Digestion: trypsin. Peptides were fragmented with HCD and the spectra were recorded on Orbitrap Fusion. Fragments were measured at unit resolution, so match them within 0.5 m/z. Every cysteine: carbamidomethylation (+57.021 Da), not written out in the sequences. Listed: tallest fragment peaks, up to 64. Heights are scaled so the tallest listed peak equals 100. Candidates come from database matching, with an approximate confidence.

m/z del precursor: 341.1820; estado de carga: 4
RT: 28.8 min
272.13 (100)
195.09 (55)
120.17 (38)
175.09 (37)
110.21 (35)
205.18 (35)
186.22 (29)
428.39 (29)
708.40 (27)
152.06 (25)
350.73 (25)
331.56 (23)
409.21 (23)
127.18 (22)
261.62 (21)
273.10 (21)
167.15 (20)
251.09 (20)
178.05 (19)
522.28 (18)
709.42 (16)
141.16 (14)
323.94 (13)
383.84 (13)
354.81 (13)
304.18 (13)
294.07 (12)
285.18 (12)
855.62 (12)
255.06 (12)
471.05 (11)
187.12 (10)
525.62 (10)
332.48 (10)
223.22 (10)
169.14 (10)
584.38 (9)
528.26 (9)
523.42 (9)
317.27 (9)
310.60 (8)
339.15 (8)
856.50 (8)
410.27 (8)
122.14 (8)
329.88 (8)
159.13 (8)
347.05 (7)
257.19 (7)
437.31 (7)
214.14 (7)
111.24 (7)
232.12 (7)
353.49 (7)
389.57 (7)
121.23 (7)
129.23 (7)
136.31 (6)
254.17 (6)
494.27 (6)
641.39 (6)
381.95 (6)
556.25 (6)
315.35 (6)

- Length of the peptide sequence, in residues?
  The peptide is 12 residues long.

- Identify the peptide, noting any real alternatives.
  NVVGHFGELHPR (99%)

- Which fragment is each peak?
  272.13 -> y2, 120.17 -> imm. F, 175.09 -> y1, 110.21 -> imm. H, 205.18 -> y3++, 428.39 -> y7++, 708.40 -> y6, 409.21 -> y3, 261.62 -> y4++, 522.28 -> y4, 709.42 -> y6 isotope, 383.84 -> y10+++, 354.81 -> y6++, 285.18 -> a3, 410.27 -> y3 isotope, 214.14 -> b2

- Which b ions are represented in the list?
  b2.

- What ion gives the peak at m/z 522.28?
  m/z: 522.28 | Ion: y4 | Description: the last 4 residues (LHPR), charge 1+